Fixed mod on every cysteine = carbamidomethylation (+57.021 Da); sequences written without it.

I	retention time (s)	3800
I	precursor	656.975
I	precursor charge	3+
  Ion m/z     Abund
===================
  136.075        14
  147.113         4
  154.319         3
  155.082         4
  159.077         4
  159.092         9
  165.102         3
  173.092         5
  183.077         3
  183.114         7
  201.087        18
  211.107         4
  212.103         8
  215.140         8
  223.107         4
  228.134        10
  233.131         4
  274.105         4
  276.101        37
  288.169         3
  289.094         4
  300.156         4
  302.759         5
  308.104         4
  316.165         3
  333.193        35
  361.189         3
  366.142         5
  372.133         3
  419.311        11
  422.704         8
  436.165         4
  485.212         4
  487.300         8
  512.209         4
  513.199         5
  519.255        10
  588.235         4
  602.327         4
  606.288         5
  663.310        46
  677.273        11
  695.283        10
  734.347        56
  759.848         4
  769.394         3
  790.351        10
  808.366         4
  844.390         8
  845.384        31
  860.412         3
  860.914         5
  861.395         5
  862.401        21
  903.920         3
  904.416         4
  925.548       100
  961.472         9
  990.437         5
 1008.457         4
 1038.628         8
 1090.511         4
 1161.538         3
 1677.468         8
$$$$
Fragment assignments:
147.113 y1 +K
333.193 y2 +W
519.255 y4 +GE
606.288 y5 +S
663.310 y6 +G
734.347 y7 +A
862.401 y8 +Q
961.472 y9 +V
1090.511 y10 +E
1161.538 y11 +A
159.077 b2 +AS
695.283 b6
808.366 b7 +I
1008.457 b9 +AE
316.165 y2-17
223.107 y3-17^2
844.390 y8-18
845.384 y8-17
422.704 y8-18^2
677.273 b6-18
790.351 b7-18
861.395 b8-18
990.437 b9-18
173.092 int. AE-28
183.077 int. AE-18
201.087 int. AE
215.140 int. TI
228.134 int. VQ
274.105 int. SGE
289.094 int. CQ
300.156 int. AEV
308.104 int. FC
436.165 int. FCQ
159.092 imm W
Candidate sequences:
* ASFCQTIAEVQAGSGEWK (0.99)
Mods: only the fixed ones
Monoisotopic mass: 1967.9047 Da
Share of listed intensity explained: 57%
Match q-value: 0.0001
Protein match: Cytochrome c oxidase subunit 4 (COX4, Q9VIQ8)
Protein positions: 97-114
Taxon: Drosophila melanogaster
Observed mass: 1967.903 Da
Order not shown by the fragments: A1-S2, F3-T6, G15-E16
Likely also present: GAM(+15.99)IPLLDLAQR, 2+, precursor 657.36. Ions: b3 276.101, y4 487.300, y5 602.327, y8 925.548, y9 1038.628

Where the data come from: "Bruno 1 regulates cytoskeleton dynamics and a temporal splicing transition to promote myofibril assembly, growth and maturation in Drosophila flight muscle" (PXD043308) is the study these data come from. Source species: Drosophila melanogaster. The sample: material: flight muscle. Proteins were cut into peptides with trypsin. Data were collected with HCD fragmentation on Q Exactive HF.